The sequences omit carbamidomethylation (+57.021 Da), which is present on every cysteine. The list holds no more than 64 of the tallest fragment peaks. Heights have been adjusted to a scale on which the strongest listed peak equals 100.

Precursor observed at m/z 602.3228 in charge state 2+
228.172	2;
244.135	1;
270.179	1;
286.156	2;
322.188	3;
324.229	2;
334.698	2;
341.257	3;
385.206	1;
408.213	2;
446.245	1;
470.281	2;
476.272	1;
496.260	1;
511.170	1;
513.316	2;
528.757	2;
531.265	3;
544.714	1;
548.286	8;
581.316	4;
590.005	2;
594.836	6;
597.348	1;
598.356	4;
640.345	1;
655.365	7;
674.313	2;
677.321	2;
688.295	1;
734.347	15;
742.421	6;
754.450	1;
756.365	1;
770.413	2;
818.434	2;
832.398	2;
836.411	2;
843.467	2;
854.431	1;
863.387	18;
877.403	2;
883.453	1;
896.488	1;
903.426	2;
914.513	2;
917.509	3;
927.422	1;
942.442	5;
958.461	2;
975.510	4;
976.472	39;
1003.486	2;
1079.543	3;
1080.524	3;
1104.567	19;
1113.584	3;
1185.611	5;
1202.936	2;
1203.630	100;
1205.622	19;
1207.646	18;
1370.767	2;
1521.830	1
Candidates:
  VKIEGEPEFR (prob. 99%)
Mass error: +1.3 ppm; Explained intensity: 59%; Backbone bonds with an ion: 7 of 9; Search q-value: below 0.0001; Protein: Periostin (POSTN, Q15063); Protein positions: 703-712; Taxon: Homo sapiens; Order not shown by the fragments: P7-E8, F9-R10
Interpreted peaks:
228.172: b2
322.188: y2
324.229: b3-NH3
341.257: b3
531.265: y4-NH3
548.286: y4
677.321: y5
734.347: y6
863.387: y7
958.461: y8-H2O
976.472: y8
1104.567: y9
1203.630: precursor

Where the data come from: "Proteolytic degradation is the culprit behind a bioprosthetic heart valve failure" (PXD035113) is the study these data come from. The sample comes from Homo sapiens. The peptides result from digestion with trypsin. Note that the instrument was maXis.